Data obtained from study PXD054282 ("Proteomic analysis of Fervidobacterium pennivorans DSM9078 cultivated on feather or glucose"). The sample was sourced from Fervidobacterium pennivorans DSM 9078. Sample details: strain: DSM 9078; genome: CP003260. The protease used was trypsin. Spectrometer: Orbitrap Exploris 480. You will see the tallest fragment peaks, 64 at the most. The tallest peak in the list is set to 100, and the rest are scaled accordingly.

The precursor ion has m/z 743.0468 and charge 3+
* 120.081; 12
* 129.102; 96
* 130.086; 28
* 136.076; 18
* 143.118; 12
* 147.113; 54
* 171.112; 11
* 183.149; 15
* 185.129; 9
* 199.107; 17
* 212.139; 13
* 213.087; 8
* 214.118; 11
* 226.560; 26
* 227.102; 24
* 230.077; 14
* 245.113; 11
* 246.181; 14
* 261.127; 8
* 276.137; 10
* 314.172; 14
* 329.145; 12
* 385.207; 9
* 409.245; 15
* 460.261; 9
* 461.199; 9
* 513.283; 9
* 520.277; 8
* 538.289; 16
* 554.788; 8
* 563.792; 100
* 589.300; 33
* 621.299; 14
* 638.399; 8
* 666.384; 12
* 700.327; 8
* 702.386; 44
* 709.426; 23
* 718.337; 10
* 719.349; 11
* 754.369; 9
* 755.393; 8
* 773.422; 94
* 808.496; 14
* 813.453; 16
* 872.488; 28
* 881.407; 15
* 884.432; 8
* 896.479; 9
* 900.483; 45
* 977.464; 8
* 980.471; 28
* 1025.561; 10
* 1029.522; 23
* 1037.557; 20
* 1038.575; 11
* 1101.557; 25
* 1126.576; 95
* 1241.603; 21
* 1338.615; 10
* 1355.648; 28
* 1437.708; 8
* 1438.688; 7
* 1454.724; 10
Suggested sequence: KM(ox)LAELAVNDPESFKEYVK
Posterior probability: 99%
Monoisotopic mass: 2226.1242 Da
Intensity explained: 86%
Cleavages seen: 16 of 18
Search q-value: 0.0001
Species: Fervidobacterium pennivorans
Residues whose order the peaks leave open: K1-M2, L3-A4
Peak annotations:
* 120.081 = imm(F)
* 129.102 = y1-H2O
* 130.086 = y1-NH3
* 136.076 = imm(Y)
* 143.118 = int(AV-CO)
* 147.113 = y1
* 171.112 = int(AV)
* 185.129 = int(LA)
* 199.107 = int(PE-CO)
* 212.139 = b2-CH4SO
* 213.087 = int(DP)
* 214.118 = int(VN)
* 227.102 = int(PE)
* 230.077 = int(ND)
* 246.181 = y2
* 261.127 = int(M(ox)L)
* 276.137 = b2
* 314.172 = int(LAE)
* 329.145 = int(VND)
* 385.207 = int(AELA)
* 409.245 = y3
* 460.261 = b4
* 461.199 = int(PESF)
* 520.277 = y4-H2O
* 538.289 = y4
* 554.788 = y9-H2O++
* 563.792 = y9++
* 589.300 = b5
* 621.299 = y10++
* 666.384 = y5
* 702.386 = b6
* 709.426 = b7-CH4SO
* 718.337 = int(PESFKE)
* 719.349 = y12-NH3++
* 754.369 = y13-H2O++
* 773.422 = b7
* 808.496 = b8-CH4SO
* 813.453 = y6
* 872.488 = b8
* 884.432 = y15++
* 900.483 = y7
* 1029.522 = y8
* 1037.557 = b10-CH4SO
* 1101.557 = b10
* 1126.576 = y9
* 1241.603 = y10
* 1338.615 = y11-NH3
* 1355.648 = y11
* 1454.724 = y12